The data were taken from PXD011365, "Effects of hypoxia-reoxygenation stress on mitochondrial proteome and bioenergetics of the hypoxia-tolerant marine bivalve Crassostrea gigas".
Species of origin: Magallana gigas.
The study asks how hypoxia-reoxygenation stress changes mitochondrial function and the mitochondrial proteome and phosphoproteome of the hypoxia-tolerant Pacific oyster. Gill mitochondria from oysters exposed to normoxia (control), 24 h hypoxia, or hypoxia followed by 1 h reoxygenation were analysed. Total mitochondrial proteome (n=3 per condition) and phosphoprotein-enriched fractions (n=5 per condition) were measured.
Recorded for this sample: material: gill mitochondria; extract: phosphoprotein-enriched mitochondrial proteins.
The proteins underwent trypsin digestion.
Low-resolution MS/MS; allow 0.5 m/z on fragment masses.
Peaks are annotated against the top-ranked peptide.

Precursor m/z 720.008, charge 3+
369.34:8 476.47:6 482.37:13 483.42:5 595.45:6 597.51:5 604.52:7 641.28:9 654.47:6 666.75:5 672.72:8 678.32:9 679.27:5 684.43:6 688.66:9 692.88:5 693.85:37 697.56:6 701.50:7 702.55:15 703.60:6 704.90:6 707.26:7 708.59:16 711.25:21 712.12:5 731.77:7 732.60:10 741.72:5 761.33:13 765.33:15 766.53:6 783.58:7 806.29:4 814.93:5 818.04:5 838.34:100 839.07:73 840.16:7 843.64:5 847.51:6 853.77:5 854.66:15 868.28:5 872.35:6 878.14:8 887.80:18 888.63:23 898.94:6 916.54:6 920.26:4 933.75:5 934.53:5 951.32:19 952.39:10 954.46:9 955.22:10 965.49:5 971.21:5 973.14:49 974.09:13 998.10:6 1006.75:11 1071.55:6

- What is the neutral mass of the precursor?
  (m/z − 1.00728) × 3 = 2157.002 Da.

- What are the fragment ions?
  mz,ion
604.52,b(11)(2+)
678.32,y(5)
679.27,y(5)+i
765.33,y(6)
783.58,y(13)(2+)
838.34,y(14)-H2O(2+)
847.51,y(14)(2+)
878.14,b(15)(2+)
951.32,y(7)
952.39,y(7)+i
954.46,y(16)(2+)
965.49,b(9)
1006.75,b(17)(2+)

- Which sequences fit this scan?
  SYTLKPGSMIEWSNC[Carbamidomethyl]WAK [secure, 99%]

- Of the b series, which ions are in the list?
  b9, b11, b15 and b17.